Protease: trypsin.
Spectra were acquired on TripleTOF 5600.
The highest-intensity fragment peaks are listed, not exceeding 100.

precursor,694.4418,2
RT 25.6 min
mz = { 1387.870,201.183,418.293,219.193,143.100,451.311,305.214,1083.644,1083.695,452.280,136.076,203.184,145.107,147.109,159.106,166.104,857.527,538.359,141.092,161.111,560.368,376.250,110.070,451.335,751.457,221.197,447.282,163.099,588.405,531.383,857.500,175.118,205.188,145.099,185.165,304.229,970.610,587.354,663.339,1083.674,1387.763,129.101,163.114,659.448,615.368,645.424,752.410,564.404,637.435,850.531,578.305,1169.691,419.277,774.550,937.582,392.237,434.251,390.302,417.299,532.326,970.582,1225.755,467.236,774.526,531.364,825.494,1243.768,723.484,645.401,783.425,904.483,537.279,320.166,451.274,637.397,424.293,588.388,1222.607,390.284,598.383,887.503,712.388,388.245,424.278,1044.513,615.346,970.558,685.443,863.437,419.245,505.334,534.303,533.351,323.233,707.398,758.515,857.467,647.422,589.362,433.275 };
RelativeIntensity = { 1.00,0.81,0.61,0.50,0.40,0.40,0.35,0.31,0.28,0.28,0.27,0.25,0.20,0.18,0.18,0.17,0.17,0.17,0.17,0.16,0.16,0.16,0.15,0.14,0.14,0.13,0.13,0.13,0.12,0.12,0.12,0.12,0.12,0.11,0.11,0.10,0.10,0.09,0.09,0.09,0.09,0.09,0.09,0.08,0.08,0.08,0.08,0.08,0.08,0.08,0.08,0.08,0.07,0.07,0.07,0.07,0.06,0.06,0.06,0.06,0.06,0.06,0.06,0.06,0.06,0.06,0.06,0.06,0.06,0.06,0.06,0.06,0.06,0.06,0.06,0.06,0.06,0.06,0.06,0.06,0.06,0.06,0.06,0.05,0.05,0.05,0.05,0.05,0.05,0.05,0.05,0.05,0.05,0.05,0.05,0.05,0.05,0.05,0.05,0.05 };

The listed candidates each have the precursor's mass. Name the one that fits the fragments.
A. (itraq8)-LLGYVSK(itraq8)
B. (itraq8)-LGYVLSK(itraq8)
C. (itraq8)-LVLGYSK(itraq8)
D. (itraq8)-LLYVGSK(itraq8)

Answer: A

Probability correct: 99%
Ions assigned: {"1387.870": "p", "418.293": "b1", "451.311": "y1", "305.214": "tag ion", "136.076": "Imm-Y", "538.359": "y2", "751.457": "b4", "588.405": "b3", "531.383": "b2", "857.500": "y5", "850.531": "b5", "937.582": "b6", "392.237": "y4-NH3^2", "390.302": "a1", "970.582": "y6", "685.443": "p-H2O^2"}